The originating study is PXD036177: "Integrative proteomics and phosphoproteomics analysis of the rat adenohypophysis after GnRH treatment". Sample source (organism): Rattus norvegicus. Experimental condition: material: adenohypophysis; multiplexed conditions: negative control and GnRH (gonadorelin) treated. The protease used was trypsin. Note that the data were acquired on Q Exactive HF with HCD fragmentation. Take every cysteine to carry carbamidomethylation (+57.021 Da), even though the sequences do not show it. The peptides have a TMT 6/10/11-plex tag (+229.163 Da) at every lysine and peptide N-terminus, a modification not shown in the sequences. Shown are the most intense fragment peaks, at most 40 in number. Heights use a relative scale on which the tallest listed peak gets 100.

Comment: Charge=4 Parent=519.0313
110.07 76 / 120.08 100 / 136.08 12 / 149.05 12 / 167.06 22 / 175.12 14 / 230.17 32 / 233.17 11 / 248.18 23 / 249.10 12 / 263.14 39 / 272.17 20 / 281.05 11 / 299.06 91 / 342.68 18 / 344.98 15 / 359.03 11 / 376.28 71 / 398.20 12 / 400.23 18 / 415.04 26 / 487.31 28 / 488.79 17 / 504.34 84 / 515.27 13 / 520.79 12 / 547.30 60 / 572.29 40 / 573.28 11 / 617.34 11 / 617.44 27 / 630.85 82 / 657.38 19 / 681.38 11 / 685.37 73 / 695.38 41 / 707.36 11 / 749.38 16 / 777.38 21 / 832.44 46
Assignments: 175.12 y1 +R, 272.17 y2 +P, 400.23 y3 +Q, 547.30 y4 +F, 342.68 y5++ +H, 630.85 b7++, 695.38 b8++ +E, 398.20 y6-H2O++, 110.07 immonium H, 120.08 immonium F, 230.17 cleaved tag
Proposed peptides:
* DKWGLSDEHFQPR	0.99
Formula: C88[13C]8H143N23[15N]2O26
Calculated monoisotopic mass: 2072.0845 Da
Error: +5.6 ppm
Intensity explained: 37%
Backbone bonds with an ion: 6 of 12
Protein: Cartilage associated protein (Crtap, A0A096MK61)
Position in protein: 345-357
Measured neutral mass: 2072.096 Da
Order not shown by the fragments: D1-D7